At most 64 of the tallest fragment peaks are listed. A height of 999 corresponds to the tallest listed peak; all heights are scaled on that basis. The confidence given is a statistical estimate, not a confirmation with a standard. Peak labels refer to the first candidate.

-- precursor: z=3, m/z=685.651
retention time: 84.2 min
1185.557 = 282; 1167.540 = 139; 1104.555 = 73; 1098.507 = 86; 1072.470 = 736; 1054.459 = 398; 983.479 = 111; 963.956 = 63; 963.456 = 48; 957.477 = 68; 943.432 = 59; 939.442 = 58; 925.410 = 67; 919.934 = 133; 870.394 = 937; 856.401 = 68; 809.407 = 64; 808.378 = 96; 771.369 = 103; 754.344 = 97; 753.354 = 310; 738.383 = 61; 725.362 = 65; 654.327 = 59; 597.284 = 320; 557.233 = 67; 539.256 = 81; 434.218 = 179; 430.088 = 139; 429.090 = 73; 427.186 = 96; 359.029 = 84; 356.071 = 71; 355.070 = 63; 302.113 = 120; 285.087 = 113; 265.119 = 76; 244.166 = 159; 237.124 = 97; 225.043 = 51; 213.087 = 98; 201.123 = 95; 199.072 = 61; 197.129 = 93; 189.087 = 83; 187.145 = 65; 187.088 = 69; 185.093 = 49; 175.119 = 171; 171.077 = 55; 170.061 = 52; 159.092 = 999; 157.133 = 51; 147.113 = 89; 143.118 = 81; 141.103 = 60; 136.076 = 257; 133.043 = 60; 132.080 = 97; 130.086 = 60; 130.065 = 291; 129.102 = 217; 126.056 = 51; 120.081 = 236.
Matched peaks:
- y1 +R, 175.119
- y3 +C(cam)V, 434.218
- y4 +Y, 597.284
- y6 +WS, 870.394
- y7 +I, 983.479
- y8 +D, 1098.507
- y14(2+), 919.934
- y15(2+) +S, 963.456
- b7, 771.369
- b9 +WD, 1072.470
- b10 +I, 1185.557
- y6-17(2+), 427.186
- b2-18, 199.072
- b5-18, 557.233
- b7-18, 753.354
- b7-17, 754.344
- b8-18, 939.442
- b9-18, 1054.459
- b10-18, 1167.540
- a2, 189.087
- int(PV), 197.129
- int(WD), 302.113
- Imm-C(cam), 133.043
- Imm-Y, 136.076
- Imm-W, 159.092
- y15(2+) M+1, 963.956
Candidate: ESSDRPVWDIWSYC(cam)VR
How sure: 99%
PTMs: carbamidomethylation on C14 | Molecular formula: C91H131N25O28S | Monoisotopic mass: 2053.9316 Da | Protein's organism: Dicentrarchus labrax | Order taken from the database: S3-V7, W11-S12, C14-V15

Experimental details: Sample origin: Dicentrarchus labrax. Recorded for this sample: material: blood serum. Protease: trypsin. Analysis was carried out on Orbitrap Exploris 480.